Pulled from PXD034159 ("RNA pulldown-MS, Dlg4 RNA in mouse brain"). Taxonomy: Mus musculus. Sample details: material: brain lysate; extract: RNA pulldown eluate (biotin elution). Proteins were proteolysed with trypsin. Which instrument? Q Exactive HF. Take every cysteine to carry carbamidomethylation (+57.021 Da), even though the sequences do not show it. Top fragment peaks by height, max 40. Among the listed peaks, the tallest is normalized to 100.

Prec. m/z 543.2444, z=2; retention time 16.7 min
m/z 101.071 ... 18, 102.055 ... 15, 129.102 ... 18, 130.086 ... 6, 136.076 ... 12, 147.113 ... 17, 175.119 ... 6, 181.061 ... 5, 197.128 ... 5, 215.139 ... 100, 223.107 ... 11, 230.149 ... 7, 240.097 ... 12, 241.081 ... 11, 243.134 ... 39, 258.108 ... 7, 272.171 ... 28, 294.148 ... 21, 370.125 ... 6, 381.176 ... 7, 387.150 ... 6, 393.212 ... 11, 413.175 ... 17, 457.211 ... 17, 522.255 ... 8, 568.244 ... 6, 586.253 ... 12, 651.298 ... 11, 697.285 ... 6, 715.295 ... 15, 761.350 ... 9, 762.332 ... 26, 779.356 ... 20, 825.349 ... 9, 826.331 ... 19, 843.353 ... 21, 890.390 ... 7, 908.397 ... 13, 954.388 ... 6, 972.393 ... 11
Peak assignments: [(215.139, "a2"), (243.134, "b2"), (294.148, "y2"), (843.353, "y6"), (779.356, "y6-CH4SO"), (826.331, "y6-NH3"), (129.102, "y1-H2O"), (101.071, "imm(Q)"), (457.211, "y3"), (147.113, "y1"), (413.175, "y6-H2O²⁺"), (715.295, "y5"), (102.055, "imm(E)"), (908.397, "y7-CH4SO"), (240.097, "internal-EQ-H2O"), (586.253, "y4"), (136.076, "imm(Y)"), (972.393, "y7"), (393.212, "y3-CH4SO"), (651.298, "y5-CH4SO"), (825.349, "y6-H2O"), (522.255, "y4-CH4SO"), (258.108, "internal-EQ"), (230.149, "y2-CH4SO"), (130.086, "y1-NH3"), (568.244, "y4-H2O"), (697.285, "y5-H2O"), (387.150, "internal-EQE"), (954.388, "y7-H2O")]
Assignment: LEQEEYM[+15.9949]K (secure)
Formula: C46H72N10O18S
Intensity explained: 80%
Bond coverage: 7 of 7
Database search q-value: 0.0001
Measured neutral mass: 1084.474 Da
Stretches of unproven order: none